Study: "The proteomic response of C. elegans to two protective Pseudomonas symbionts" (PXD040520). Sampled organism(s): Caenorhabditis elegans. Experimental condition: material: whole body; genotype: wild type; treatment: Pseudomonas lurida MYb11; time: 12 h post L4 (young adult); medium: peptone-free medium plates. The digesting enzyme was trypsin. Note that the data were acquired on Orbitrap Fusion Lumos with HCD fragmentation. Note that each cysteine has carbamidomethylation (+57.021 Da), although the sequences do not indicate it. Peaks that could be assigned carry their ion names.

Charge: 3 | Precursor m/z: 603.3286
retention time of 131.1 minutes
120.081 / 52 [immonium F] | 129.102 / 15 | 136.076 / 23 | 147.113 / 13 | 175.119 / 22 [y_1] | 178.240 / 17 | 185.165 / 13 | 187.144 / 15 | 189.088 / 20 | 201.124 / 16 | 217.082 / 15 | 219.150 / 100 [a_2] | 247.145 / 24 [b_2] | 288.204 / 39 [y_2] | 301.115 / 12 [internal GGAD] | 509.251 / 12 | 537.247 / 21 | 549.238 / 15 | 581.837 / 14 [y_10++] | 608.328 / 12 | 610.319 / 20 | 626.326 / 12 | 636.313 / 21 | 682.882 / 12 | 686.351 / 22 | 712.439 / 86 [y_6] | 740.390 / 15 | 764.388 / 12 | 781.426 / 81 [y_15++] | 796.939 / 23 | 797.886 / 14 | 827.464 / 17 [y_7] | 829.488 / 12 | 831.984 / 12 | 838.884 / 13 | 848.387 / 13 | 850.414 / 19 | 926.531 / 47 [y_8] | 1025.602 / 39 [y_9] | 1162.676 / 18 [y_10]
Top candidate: FVGGADVHVVDPLVDLR, probability 99%
Modifications: none; Elemental formula: C82H130N22O24; Calculated mass: 1806.9628 Da; Explained intensity: 56%; Bonds covered: 8 of 16; Neutral mass: 1806.964 Da; Order not shown by the fragments: F1-V2, G3-V7, P12-D15